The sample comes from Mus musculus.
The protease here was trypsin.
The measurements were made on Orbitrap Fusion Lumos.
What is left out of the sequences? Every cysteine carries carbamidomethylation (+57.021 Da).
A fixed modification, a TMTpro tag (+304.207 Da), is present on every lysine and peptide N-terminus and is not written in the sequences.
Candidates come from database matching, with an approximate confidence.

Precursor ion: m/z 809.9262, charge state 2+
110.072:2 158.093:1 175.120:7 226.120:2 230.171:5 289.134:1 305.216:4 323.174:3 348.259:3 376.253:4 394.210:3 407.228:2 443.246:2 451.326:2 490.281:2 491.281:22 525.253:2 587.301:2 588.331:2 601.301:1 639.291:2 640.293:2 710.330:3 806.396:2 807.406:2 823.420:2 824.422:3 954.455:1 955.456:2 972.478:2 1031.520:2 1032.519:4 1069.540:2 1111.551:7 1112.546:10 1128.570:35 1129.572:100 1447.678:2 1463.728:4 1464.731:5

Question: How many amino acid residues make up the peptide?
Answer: Length: 12 residues.

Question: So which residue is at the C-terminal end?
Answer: R, that is, arginine.

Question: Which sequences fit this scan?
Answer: ADPPQAMNALMR, probability 99%

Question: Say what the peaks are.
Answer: 158.093 = y1-17, 175.120 = y1, 226.120 = int PQ, 289.134 = y2-17, 305.216 = whole tag, 323.174 = int PPQ, 348.259 = a1, 376.253 = b1, 394.210 = int PPQA, 490.281 = y4, 491.281 = b2, 525.253 = int PPQAM, 587.301 = y5-17, 588.331 = b3, 639.291 = int PPQAMN, 806.396 = y7, 1031.520 = y9, 1111.551 = b8-18, 1112.546 = b8-17, 1128.570 = y10, 1129.572 = b8